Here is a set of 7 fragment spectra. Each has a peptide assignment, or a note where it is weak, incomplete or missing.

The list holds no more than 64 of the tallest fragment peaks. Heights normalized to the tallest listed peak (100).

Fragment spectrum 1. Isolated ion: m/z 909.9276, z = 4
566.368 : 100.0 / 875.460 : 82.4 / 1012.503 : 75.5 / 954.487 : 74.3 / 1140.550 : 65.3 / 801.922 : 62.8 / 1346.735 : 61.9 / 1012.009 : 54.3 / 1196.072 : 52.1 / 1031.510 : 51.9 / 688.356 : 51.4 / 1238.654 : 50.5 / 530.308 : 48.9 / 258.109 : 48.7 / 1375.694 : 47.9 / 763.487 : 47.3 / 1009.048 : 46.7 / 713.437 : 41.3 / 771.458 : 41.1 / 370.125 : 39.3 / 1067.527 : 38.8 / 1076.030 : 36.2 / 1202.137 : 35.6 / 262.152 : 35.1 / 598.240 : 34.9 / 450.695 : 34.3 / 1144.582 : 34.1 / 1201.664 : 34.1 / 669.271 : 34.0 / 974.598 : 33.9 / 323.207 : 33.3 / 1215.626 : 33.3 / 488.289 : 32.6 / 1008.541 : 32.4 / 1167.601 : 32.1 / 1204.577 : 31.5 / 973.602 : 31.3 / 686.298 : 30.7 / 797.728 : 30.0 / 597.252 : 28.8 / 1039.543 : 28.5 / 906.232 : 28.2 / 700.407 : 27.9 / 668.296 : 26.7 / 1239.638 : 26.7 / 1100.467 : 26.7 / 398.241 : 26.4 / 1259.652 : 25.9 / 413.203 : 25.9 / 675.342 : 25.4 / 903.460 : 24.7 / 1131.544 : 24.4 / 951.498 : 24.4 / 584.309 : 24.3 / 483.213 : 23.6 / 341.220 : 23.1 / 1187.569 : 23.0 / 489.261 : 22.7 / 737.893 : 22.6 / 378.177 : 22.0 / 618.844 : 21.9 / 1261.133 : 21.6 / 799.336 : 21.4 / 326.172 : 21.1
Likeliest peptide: (pyro)-QEELDAM(ox)TQALQEQDSAFGAVHAQMHAAVGQLGR
Confidence: confident
Ion assignments:
530.31	y5
700.41	y7
771.46	y8
1039.54	y10
1167.60	y11
584.31	y11^2
1238.65	y12
1375.69	y13
688.36	y13^2
737.89	y14^2
801.92	y16^2
875.46	y17^2
954.49	y19^2
1012.01	y20^2
1076.03	y21^2
1140.55	y22^2
1204.58	y23^2
1261.13	y24^2
370.13	b3
483.21	b4
598.24	b5
669.27	b6
1067.53	y21-17^2
1131.54	y22-18^2
1196.07	y23-17^2
258.11	QE internal
398.24	VGQL internal
1012.50	y20^2+i

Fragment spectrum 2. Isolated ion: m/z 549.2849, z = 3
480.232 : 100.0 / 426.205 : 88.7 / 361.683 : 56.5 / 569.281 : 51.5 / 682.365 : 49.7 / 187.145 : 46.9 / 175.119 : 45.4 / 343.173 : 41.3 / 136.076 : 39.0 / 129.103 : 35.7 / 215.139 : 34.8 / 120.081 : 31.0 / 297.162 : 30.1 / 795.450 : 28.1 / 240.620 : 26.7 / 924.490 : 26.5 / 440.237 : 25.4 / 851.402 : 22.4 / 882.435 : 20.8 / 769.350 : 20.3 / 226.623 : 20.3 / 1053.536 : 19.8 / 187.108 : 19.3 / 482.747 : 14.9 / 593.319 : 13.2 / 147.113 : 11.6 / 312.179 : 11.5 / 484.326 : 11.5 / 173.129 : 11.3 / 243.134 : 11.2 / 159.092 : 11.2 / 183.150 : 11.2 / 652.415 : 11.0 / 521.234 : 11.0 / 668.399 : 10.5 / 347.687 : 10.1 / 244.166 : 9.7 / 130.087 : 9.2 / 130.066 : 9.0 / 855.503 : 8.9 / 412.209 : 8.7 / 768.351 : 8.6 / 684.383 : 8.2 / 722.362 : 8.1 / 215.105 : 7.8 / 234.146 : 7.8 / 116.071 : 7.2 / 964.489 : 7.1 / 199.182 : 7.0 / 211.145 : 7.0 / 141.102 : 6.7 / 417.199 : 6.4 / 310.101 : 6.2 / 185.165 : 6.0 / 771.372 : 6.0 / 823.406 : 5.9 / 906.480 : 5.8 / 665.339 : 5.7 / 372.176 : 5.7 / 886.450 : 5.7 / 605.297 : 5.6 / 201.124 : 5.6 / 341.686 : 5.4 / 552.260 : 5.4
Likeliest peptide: RADHLEELLEQHR
Confidence: confident
Ion assignments:
175.12	y1
312.18	y2
440.24	y3
569.28	y4
682.37	y5
341.69	y5^2
795.45	y6
924.49	y7
1053.54	y8
343.17	b3
480.23	b4
240.62	b4^2
593.32	b5
297.16	b5^2
722.36	b6
361.68	b6^2
851.40	b7
426.21	b7^2
964.49	b8
482.75	b8^2
665.34	y5-17
906.48	y7-18
417.20	b7-18^2
823.41	a7
215.14	LE-28 internal
243.13	LE internal
372.18	LEE internal

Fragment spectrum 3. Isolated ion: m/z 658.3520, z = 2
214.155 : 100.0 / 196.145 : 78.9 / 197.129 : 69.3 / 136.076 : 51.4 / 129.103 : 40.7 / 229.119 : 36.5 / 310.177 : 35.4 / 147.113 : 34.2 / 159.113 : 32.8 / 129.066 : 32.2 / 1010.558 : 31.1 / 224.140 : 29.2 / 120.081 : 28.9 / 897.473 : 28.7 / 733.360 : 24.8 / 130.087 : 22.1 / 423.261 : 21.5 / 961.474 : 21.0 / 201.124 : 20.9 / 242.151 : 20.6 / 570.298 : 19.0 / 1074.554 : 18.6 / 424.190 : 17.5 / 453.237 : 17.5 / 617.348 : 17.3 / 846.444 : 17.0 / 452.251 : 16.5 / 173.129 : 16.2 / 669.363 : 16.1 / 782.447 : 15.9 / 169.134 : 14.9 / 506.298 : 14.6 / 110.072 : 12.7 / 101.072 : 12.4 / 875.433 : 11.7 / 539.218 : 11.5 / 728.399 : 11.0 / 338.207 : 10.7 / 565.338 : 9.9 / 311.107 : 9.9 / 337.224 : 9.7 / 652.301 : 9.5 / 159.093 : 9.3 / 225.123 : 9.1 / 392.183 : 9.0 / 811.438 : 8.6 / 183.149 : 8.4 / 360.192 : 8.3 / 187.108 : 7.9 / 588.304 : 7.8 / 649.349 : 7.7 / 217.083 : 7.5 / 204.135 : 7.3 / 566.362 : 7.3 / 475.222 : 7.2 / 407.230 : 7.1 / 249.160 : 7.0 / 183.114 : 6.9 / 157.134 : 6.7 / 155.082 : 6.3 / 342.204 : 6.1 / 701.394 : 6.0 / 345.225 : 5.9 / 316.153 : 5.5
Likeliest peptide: QILDLYM(ox)LYK
Confidence: confident
Ion assignments:
147.11	y1
310.18	y2
423.26	y3
570.30	y4
733.36	y5
846.44	y6
961.47	y7
1074.55	y8
242.15	b2
129.10	y1-18
130.09	y1-17
506.30	y4-64
669.36	y5-64
782.45	y6-64
897.47	y7-64
1010.56	y8-64
224.14	b2-18
225.12	b2-17
337.22	b3-18
338.21	b3-17
452.25	b4-18
453.24	b4-17
565.34	b5-18
728.40	b6-18
875.43	b7-18
101.07	a1
214.16	a2
649.35	prec-18^2
201.12	LD-28 internal
229.12	LD internal
311.11	YM(ox) internal
342.20	ILD internal
392.18	DLY internal
424.19	LYM(ox) internal
539.22	DLYM(ox) internal
136.08	Imm-Y

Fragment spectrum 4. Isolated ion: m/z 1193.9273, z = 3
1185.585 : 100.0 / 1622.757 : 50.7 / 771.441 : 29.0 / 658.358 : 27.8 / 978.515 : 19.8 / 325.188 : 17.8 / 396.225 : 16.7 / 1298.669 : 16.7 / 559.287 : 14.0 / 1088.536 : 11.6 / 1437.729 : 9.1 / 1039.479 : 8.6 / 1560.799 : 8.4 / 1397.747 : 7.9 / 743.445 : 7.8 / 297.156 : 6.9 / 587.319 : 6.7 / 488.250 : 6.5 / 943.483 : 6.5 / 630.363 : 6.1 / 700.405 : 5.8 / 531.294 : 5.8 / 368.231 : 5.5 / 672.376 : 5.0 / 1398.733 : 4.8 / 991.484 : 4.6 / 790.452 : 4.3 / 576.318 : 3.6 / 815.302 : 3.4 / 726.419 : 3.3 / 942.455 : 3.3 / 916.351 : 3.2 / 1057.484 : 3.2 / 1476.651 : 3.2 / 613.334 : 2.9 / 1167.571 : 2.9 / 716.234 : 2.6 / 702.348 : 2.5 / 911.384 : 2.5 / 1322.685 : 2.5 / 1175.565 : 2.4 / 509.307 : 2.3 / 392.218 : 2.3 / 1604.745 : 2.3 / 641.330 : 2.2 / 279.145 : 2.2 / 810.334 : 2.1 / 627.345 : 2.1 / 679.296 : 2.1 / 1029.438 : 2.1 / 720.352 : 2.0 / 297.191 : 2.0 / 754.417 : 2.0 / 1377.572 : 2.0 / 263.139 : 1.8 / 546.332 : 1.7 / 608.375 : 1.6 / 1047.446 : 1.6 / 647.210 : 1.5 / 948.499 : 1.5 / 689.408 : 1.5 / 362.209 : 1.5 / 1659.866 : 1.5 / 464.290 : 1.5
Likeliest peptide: no confident match

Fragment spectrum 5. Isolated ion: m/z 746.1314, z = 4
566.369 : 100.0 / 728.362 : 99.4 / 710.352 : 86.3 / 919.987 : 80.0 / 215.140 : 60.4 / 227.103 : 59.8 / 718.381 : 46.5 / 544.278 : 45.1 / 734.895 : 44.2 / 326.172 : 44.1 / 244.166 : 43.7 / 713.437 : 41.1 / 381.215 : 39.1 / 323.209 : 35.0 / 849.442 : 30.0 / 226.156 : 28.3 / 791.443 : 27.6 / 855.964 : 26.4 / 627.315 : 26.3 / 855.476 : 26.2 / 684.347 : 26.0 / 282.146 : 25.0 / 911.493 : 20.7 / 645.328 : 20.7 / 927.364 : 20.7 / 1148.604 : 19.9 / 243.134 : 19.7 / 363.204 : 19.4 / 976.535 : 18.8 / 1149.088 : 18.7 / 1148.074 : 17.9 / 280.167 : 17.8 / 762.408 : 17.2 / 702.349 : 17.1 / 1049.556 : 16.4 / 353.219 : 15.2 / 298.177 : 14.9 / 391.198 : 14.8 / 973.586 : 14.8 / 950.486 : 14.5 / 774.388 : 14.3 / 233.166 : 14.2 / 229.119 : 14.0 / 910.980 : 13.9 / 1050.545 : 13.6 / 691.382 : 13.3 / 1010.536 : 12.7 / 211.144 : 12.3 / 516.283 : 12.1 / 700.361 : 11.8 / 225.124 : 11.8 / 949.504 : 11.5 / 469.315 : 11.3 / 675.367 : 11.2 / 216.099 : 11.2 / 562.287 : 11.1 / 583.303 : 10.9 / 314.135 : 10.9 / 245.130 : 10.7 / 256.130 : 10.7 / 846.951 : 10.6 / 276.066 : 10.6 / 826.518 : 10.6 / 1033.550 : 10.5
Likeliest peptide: ELTTEIDNNIEQISSYKSEITELRR
Confidence: probable
Ion assignments:
691.38	y11^2
734.90	y12^2
791.44	y13^2
855.48	y14^2
919.99	y15^2
976.54	y16^2
1033.55	y17^2
1148.07	y19^2
243.13	b2
846.95	y14-17^2
910.98	y15-18^2
911.49	y15-17^2
225.12	b2-18
326.17	b3-18
215.14	a2

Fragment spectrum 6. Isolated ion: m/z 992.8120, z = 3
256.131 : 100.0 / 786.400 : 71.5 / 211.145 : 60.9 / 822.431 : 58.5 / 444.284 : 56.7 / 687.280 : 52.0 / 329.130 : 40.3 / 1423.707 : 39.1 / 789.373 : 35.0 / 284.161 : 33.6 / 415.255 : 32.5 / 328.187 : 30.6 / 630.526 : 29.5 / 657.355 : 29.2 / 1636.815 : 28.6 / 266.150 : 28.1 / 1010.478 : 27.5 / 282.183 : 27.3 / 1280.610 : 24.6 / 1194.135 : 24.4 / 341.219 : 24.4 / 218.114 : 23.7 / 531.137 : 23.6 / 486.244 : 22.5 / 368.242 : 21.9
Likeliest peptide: no confident match

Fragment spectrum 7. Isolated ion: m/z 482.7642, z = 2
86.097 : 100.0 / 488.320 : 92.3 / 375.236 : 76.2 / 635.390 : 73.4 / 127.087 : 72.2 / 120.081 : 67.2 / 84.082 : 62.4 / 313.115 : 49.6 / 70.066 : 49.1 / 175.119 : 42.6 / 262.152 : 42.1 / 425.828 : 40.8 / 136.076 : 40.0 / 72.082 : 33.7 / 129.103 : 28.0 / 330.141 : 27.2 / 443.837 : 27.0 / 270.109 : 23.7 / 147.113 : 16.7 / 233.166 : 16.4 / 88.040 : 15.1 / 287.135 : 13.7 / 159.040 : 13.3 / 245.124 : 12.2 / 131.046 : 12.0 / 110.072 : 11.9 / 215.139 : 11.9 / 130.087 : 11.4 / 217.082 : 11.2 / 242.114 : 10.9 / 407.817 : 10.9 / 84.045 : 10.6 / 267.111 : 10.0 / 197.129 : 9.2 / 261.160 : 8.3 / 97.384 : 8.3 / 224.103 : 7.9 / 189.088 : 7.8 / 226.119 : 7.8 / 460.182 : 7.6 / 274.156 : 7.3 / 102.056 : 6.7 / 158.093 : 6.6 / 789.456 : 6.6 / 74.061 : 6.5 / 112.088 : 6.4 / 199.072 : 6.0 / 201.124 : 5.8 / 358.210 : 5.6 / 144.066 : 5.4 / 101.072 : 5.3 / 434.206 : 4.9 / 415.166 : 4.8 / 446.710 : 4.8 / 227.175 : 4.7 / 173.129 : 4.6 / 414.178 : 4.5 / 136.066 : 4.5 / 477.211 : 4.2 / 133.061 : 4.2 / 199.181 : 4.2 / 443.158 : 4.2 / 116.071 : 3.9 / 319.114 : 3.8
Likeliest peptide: NNTFLSLR
Confidence: possible
Ion assignments:
175.12	y1
375.24	y3
488.32	y4
635.39	y5
330.14	b3
477.21	b4
158.09	y1-17
358.21	y3-17
313.12	b3-17
460.18	b4-17
173.13	LS-28 internal
201.12	LS internal
233.17	FL-28 internal
261.16	FL internal
74.06	Imm-T
86.10	Imm-L/I
112.09	Imm-R-17
120.08	Imm-F

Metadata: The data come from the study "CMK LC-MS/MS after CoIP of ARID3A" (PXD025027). Sample organism: Homo sapiens. Conditions of this sample: strain: CMK; health: myeloid leukemia of Down syndrome (cell line); extract: anti-ARID3A pull-down. Protease: trypsin. Data were collected with HCD fragmentation on Q Exactive HF.